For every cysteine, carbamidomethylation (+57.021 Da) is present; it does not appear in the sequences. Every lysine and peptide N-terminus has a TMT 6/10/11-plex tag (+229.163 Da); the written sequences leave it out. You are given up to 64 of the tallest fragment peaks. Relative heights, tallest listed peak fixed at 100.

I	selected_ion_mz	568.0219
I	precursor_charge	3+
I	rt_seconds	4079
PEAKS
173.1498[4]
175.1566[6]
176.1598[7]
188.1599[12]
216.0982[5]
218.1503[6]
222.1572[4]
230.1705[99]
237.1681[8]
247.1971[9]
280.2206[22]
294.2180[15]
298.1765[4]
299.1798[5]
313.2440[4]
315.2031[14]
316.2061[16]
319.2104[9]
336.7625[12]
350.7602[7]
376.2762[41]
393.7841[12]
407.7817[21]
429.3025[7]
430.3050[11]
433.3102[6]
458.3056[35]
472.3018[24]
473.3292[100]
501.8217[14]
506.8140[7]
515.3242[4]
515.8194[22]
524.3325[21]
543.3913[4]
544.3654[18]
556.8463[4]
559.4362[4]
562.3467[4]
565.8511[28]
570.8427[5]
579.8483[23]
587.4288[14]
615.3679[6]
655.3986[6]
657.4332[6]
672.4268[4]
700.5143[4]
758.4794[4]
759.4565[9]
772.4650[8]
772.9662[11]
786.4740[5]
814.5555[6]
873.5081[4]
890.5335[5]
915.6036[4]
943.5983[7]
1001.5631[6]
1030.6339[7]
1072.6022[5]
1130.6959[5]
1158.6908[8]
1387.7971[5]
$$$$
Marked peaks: 216.0982: SQ internal, 230.1705: intact tag, 237.1681: y2^2, 294.2180: b1^2, 350.7602: b2^2, 376.2762: y1, 407.7817: b3^2, 472.3018: b4^2, 473.3292: y2, 506.8140: b5-18^2, 515.8194: b5^2, 544.3654: y3, 559.4362: a1, 562.3467: parent-17^3, 570.8427: b6-18^2, 579.8483: b6^2, 587.4288: b1, 615.3679: b7^2, 655.3986: y4-17, 672.4268: y4, 700.5143: b2, 759.4565: y5, 814.5555: b3, 915.6036: a4, 943.5983: b4, 1030.6339: b5, 1130.6959: a6, 1158.6908: b6
Leading candidate: KLNESQAPK - 99%
Chemical formula: C67[13C]12H135N16[15N]3O21; Theoretical neutral mass: 1701.0394 Da; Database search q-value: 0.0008; From protein: Immunoglobulin G-binding protein A (spa, P38507); Species: Staphylococcus aureus; Residues whose order the peaks leave open: none

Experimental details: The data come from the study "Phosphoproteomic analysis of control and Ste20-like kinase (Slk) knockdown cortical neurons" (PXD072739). The sample was taken from Mus musculus. The study asks which phosphorylation sites in mouse cortical neurons depend on the kinase SLK. Cultured neurons were transduced with control or shRNA against Slk lentivirus (5 replicates each), TMT10plex-labelled, combined, phospho-enriched and fractionated, so each run holds all conditions mixed. Recorded for this sample: material: cultured cortical neurons; time: 14-15 days in vitro; medium: Basal Medium Eagle with B-27, FBS, glucose, L-glutamine; extract: phosphopeptide enrichment; mixed conditions: control vector (channels 126-128C) and Slk knockdown shRNA (channels 129N-131). Protein digestion was performed with trypsin. Instrument: Q Exactive; fragmentation: HCD.